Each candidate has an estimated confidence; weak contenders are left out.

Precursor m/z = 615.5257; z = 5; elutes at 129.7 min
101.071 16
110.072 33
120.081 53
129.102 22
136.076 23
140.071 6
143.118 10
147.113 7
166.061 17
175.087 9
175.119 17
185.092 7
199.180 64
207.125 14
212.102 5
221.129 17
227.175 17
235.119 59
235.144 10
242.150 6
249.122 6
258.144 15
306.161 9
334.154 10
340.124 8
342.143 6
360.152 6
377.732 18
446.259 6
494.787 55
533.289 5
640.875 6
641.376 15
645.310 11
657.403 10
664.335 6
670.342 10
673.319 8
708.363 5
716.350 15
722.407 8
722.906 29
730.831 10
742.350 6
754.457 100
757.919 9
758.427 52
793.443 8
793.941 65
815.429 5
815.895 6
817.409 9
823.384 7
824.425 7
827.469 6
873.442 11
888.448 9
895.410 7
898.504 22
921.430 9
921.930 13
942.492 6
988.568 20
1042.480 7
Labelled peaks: 175.119: y(1); 657.403: y(6); 754.457: y(7); 377.732: y(7)²⁺; 446.259: y(8)²⁺; 988.568: y(9); 494.787: y(9)²⁺; 824.425: y(22)³⁺; 227.175: b(2); 942.492: b(16)²⁺; 199.180: a(2); 207.125: int. PH-CO; 221.129: int. TF-CO; 235.119: int. PH; 242.150: int. IQ; 249.122: int. TF; 340.124: int. HSD; 101.071: imm. Q; 110.072: imm. H; 120.081: imm. F
Ranked matches:
1. LIQTFAEQIFHTGFIHSDPHPGNVLVR (confidence 0.90)
Precursor error: -0.4 ppm | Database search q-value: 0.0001 | Organism: Mus musculus | Neutral mass: 3072.592 Da

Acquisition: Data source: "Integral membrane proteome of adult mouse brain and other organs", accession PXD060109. This one is from Mus musculus. Sample conditions: genotype: wild type; material: intestine; extract: integral membrane fraction (carbonate-extracted); time: adult. Cleavage enzyme: trypsin.